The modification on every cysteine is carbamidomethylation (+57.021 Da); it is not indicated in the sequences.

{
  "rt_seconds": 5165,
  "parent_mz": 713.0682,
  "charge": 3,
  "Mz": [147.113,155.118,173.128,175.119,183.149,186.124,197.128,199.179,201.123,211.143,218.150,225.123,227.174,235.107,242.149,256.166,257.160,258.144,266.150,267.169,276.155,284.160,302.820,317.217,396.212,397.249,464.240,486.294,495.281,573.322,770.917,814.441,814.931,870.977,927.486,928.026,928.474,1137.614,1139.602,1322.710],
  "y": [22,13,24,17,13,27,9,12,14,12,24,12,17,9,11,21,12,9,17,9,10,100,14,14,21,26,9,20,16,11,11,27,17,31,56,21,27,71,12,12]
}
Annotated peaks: {"b2+": 284.160, "y10+": 1137.614, "y8+": 927.486, "y16++": 870.977, "internal-GK": 186.124, "y15++": 814.441, "b3+": 397.249, "internal-LS-CO": 173.128, "y1+": 147.113, "a2+": 256.166, "y4+": 486.294, "b2-H2O+": 266.150, "internal-IL": 227.174, "internal-LS": 201.123, "internal-PL-CO": 183.149, "internal-PL": 211.143, "internal-AGK": 257.160, "y12+": 1322.710, "internal-IL-CO": 199.179, "y5+": 573.322, "y14++": 770.917, "internal-QI": 242.149, "y2+": 276.155, "y8++": 464.240, "internal-SF": 235.107, "y2-H2O+": 258.144}
ID: (+42.01)-IQILSFAGKPLPQESPIEK (confidence 0.85); other (confidence 0.15)
Chemical formula: C99H161N23O29 | Mass error: -0.1 ppm | Share of listed intensity explained: 73% | Bonds covered: 11 of 18 | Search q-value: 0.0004

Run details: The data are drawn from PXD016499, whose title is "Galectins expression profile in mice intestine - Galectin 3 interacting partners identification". The sample was prepared from Mus musculus. Conditions of this sample: strain: C57BL/6; material: jejunum enterocytes. The digesting enzyme was trypsin. Note that fragmentation was by HCD.